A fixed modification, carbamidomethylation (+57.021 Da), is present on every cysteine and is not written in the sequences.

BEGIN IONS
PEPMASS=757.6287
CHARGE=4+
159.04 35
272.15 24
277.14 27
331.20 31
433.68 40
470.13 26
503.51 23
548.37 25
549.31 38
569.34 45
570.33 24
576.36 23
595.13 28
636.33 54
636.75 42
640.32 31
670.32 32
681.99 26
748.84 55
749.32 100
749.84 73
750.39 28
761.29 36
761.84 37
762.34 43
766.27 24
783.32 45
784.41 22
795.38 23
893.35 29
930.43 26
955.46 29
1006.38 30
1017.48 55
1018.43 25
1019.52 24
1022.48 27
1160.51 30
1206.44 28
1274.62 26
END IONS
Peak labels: 159.04 is immonium W | 569.34 is y(5) | 636.33 is b(6)-H2O | 670.32 is y(6) | 761.84 is y(14)^2 | 766.27 is y(7)-NH3 | 783.32 is y(7) | 784.41 is y(7) iso1 | 930.43 is y(8) | 1006.38 is b(19)^2 | 1017.48 is y(9) | 1018.43 is y(9) iso1 | 1274.62 is y(12)
Best hit: IGQPEEVANAVVWLCSDAASFITGHSLR [0.90]
Mods: only the fixed ones; Formula: C133H207N37O42S; Calculated monoisotopic mass: 3026.4920 Da; Share of listed intensity explained: 33%; Bond coverage: 7 of 27; Protein: Short-chain dehydrogenase/reductase SDR (Tery_2914, Q110J2); Taxon: Trichodesmium erythraeum; Precursor neutral mass: 3026.486 Da

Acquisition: Organism of origin: Trichodesmium erythraeum IMS101. Sample details: strain: IMS101. The protein sample was treated with trypsin for digestion. Instrument | Orbitrap Fusion. Fragment tolerance: 0.5 m/z.